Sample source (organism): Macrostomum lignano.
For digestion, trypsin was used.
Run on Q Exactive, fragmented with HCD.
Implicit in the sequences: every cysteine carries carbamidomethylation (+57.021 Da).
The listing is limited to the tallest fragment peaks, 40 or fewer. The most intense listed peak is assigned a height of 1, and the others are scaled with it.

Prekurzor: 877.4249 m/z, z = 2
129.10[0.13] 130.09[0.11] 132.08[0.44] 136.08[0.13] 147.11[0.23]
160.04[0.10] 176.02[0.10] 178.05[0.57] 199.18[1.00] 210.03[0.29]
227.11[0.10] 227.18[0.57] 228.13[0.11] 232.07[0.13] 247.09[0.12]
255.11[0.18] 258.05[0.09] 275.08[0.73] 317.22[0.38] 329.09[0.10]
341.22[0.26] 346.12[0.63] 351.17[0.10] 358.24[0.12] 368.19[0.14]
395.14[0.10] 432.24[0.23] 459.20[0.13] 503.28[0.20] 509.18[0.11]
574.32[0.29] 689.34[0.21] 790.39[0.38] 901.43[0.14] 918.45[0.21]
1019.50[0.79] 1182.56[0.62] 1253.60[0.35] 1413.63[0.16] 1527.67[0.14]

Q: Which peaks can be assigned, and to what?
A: {"y1 +K": 147.11, "y3 +GI": 317.22, "y4 +D": 432.24, "y5 +A": 503.28, "y6 +A": 574.32, "y7 +D": 689.34, "y8 +T": 790.39, "y9 +Q": 918.45, "y10 +T": 1019.50, "y11 +Y": 1182.56, "y12 +A": 1253.60, "y13 +C": 1413.63, "y14 +N": 1527.67, "b2 +LI": 227.18, "b3 +N": 341.22, "y1-H2O": 129.10, "y1-NH3": 130.09, "y9-NH3": 901.43, "a2": 199.18, "internal-IN": 228.13, "internal-CA": 232.07, "internal-NC-CO": 247.09, "internal-NC": 275.08, "internal-NCA": 346.12, "internal-CAY": 395.14, "internal-INCA": 459.20, "internal-NCAY": 509.18, "immonium Y": 136.08}

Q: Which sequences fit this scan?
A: LINCAYTQTDAADGIK
Confidence in the match: 99%
Alternative assignments: none

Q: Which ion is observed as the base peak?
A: That peak, m/z 199.18, is a2: the first 2 residues (LI), charge 1+, minus CO.

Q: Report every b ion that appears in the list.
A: b2 and b3.

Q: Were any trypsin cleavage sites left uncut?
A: No site was missed.